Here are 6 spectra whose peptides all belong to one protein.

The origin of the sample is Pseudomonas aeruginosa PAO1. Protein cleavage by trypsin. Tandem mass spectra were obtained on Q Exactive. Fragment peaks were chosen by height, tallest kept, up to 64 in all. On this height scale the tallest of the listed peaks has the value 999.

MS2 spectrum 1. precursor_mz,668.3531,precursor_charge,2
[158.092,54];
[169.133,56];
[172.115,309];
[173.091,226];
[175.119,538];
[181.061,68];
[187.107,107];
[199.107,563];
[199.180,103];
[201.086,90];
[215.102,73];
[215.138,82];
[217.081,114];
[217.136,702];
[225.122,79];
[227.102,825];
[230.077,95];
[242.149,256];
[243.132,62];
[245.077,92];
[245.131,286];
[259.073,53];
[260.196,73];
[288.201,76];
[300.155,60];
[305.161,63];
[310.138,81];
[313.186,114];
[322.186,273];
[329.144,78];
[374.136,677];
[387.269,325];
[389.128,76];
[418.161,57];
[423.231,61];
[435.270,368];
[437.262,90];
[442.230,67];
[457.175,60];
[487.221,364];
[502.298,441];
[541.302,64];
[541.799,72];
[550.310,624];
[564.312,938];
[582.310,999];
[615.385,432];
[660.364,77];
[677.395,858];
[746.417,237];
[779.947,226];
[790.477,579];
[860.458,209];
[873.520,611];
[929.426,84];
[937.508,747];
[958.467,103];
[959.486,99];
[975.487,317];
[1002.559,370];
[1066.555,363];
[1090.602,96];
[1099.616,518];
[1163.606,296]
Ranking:
  TAPEM[+15.9949]LIELFR | 0.99
Ion assignments: y1 at 175.12, y2 at 322.19, y3 at 435.27, y4 at 564.31, y5 at 677.40, y6 at 790.48, y7 at 937.51, y8 at 1066.56, y9 at 1163.61, y9++ at 582.31, b2 at 173.09, y1-NH3 at 158.09, y2-NH3 at 305.16, y5-NH3 at 660.36, y7-CH4SO at 873.52, y8-CH4SO at 1002.56, y9-CH4SO at 1099.62, y9-CH4SO++ at 550.31, a3 at 242.15, int. PEM[+15.9949] at 374.14, int. PEM[+15.9949]L at 487.22
Apparently also in the isolation window: LQAEVSDADVDNMLDVLR/3 at m/z 668.33, with y2 at 288.20, b3 at 313.19, y3 at 387.27, b4 at 442.23, y4 at 502.30, y6 at 746.42, y7 at 860.46, y8 at 975.49

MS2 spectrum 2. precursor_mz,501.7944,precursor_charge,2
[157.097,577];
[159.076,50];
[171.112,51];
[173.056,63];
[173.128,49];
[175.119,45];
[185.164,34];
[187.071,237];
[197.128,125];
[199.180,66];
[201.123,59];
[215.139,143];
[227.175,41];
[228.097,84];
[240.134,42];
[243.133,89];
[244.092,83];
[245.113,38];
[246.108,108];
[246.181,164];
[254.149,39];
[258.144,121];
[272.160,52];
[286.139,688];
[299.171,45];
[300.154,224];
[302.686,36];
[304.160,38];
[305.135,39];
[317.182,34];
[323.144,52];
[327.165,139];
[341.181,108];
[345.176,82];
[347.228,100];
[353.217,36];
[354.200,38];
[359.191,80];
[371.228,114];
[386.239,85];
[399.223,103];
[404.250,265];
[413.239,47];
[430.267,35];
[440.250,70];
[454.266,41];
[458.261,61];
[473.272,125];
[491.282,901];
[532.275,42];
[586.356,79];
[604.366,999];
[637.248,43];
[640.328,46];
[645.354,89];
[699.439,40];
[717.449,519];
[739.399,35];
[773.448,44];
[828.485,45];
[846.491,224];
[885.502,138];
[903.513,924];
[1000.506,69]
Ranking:
  VGEIISGTVK | 0.99
Ion assignments: y2 at 246.18, y3 at 347.23, y4 at 404.25, y5 at 491.28, y6 at 604.37, y6++ at 302.69, y7 at 717.45, y8 at 846.49, y9 at 903.51, b2 at 157.10, b3 at 286.14, b4 at 399.22, y4-H2O at 386.24, y5-H2O at 473.27, y6-H2O at 586.36, y7-H2O at 699.44, y8-H2O at 828.49, y9-H2O at 885.50, b8-H2O at 739.40, a3 at 258.14, a4 at 371.23, int. GT at 159.08, int. IS-CO at 173.13, int. GE at 187.07, int. II-CO at 199.18, int. IS at 201.12, int. EI-CO at 215.14, int. II at 227.18, int. SGT-H2O at 228.10, int. EI at 243.13, int. SGT at 246.11, int. GEI at 300.15, int. SGTV at 345.18, int. ISGT at 359.19, int. GEII at 413.24

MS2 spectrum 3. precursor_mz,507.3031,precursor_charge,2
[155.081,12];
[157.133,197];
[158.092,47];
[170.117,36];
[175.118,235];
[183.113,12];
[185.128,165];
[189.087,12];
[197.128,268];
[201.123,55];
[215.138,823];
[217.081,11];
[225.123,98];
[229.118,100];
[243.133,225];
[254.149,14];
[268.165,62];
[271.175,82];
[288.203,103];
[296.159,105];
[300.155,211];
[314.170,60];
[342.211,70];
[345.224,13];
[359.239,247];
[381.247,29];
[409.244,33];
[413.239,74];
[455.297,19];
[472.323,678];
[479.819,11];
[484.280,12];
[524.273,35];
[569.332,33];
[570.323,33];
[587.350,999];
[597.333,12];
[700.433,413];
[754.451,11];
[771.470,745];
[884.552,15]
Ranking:
  ELALDLALR | 0.99
Ion assignments: y1 at 175.12, y2 at 288.20, y3 at 359.24, y4 at 472.32, y5 at 587.35, y6 at 700.43, y7 at 771.47, y8 at 884.55, b2 at 243.13, b3 at 314.17, y1-NH3 at 158.09, y2-NH3 at 271.18, y3-NH3 at 342.21, y4-NH3 at 455.30, y5-NH3 at 570.32, y7-NH3 at 754.45, b2-H2O at 225.12, b3-H2O at 296.16, b4-H2O at 409.24, b5-H2O at 524.27, a2 at 215.14, int. LA-CO at 157.13, int. LA at 185.13, int. LD-CO at 201.12, int. LD at 229.12, int. ALD at 300.16, int. LALD at 413.24

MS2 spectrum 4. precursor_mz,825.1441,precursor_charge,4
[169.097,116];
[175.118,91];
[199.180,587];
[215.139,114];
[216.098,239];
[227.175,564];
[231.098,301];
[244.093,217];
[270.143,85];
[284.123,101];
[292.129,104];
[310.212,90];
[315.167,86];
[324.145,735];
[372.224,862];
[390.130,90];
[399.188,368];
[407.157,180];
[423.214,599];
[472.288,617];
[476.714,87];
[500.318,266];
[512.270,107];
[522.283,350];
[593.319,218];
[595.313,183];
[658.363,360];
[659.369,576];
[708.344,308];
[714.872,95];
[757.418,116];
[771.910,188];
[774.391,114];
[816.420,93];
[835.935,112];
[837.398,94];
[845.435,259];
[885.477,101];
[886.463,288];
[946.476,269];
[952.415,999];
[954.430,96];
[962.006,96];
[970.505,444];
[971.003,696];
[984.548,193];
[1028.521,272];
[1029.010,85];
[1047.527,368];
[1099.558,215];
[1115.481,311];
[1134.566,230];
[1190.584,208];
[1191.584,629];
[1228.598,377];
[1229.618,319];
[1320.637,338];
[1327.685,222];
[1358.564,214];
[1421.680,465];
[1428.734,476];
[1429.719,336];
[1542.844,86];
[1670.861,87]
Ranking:
  WHVVADEDYQDPATEITVEDVQEQKPGAK | 0.99
Ion assignments: y4 at 372.22, y5 at 500.32, y7 at 757.42, y8 at 885.48, y9 at 984.55, y12 at 1327.69, y13 at 1428.73, y13++ at 714.87, y15 at 1670.86, y15++ at 835.94, y16++ at 886.46, y18++ at 970.51, b2 at 324.15, b3 at 423.21, b4 at 522.28, b5 at 593.32, b6 at 708.34, b7 at 837.40, b8 at 952.42, b8++ at 476.71, b9 at 1115.48, b11 at 1358.56, int. PA at 169.10, int. IT at 215.14, int. QD-CO at 216.10, int. TE at 231.10, int. QD at 244.09, int. PAT at 270.14, int. DPA at 284.12, int. YQ at 292.13, int. PATE at 399.19, int. DYQ at 407.16, int. PATEI at 512.27, y18++ iso1 at 971.00

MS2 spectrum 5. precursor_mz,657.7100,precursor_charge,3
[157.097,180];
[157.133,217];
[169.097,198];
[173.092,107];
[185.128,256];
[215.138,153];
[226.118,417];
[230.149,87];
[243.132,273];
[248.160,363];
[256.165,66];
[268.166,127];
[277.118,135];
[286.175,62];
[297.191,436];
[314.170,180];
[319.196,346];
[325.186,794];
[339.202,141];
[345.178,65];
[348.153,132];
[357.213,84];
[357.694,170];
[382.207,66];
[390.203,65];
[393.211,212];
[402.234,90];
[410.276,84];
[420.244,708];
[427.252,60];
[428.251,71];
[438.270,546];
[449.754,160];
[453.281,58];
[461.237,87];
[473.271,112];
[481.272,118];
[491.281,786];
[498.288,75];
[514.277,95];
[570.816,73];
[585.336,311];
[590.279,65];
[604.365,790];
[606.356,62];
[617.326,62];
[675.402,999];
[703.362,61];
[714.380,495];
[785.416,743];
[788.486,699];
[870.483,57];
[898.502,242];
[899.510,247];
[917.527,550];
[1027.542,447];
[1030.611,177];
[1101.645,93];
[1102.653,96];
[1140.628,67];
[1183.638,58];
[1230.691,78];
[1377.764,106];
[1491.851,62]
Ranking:
  GVPAGVIFEALELALATATK | 0.99
Ion assignments: y2 at 248.16, y3 at 319.20, y4 at 420.24, y5 at 491.28, y6 at 604.37, y7 at 675.40, y8 at 788.49, y9 at 917.53, y10 at 1030.61, y11 at 1101.65, y12 at 1230.69, y13 at 1377.76, b2 at 157.10, b4 at 325.19, b5 at 382.21, b6 at 481.27, b12 at 1183.64, y2-H2O at 230.15, y4-H2O at 402.23, y5-H2O at 473.27, y9-H2O at 899.51, a4 at 297.19, a6 at 453.28, int. AL-CO at 157.13, int. PA at 169.10, int. AT at 173.09, int. AL at 185.13, int. LE-CO at 215.14, int. PAG at 226.12, int. LE at 243.13, int. ALA at 256.17, int. VPA at 268.17, int. FE at 277.12, int. LAT at 286.18, int. EAL at 314.17, int. ATAT at 345.18, int. FEA at 348.15, int. ALAT at 357.21, int. IFE at 390.20, int. ALEL at 427.25, int. PAGVI at 438.27, int. IFEA at 461.24, int. PAGVIF at 585.34, y11 iso1 at 1102.65

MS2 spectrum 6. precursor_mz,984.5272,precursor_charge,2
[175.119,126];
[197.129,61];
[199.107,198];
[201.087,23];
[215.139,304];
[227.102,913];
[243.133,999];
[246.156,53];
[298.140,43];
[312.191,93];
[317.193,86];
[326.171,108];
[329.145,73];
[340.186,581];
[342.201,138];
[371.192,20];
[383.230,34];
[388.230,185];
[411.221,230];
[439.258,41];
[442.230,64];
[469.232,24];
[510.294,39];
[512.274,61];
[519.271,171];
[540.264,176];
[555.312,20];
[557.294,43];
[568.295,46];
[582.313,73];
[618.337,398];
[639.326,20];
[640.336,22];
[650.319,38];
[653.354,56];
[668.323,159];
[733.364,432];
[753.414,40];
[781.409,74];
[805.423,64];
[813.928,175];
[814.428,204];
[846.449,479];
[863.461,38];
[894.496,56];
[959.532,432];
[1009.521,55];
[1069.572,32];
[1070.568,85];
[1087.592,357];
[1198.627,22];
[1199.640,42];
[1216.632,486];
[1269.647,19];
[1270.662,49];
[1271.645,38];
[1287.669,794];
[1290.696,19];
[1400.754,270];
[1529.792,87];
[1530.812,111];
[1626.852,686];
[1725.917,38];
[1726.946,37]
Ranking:
  IEVPEIAEQLIDVMAAAR | 0.99
Ion assignments: y1 at 175.12, y2 at 246.16, y3 at 317.19, y4 at 388.23, y5 at 519.27, y6 at 618.34, y7 at 733.36, y8 at 846.45, y9 at 959.53, y10 at 1087.59, y11 at 1216.63, y12 at 1287.67, y13 at 1400.75, y14 at 1529.79, y15 at 1626.85, y15++ at 813.93, y16 at 1725.92, y16++ at 863.46, b2 at 243.13, b3 at 342.20, b4 at 439.26, b5 at 568.30, b9 at 1009.52, y10-H2O at 1069.57, y10-NH3 at 1070.57, y11-H2O at 1198.63, a2 at 215.14, int. VP at 197.13, int. PE-CO at 199.11, int. AE at 201.09, int. PE at 227.10, int. EVP at 326.17, int. AEQ at 329.15, int. PEI at 340.19, int. EQL at 371.19, int. PEIA at 411.22, int. IAEQ at 442.23, int. PEIAE at 540.26, int. PEIAEQ at 668.32, y15++ iso1 at 814.43

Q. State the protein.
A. Transcription termination/antitermination protein NusA (nusA, Q9HV54).

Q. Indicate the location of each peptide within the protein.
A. GVPAGVIFEALELALATATK (17-36), WHVVADEDYQDPATEITVEDVQEQKPGAK (62-90), VGEIISGTVK (136-145), TAPEMLIELFR (202-212), IEVPEIAEQLIDVMAAAR (213-230), ELALDLALR (445-453).

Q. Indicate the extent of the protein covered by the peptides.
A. The peptides include 97 of the 493 residues of the protein (20%).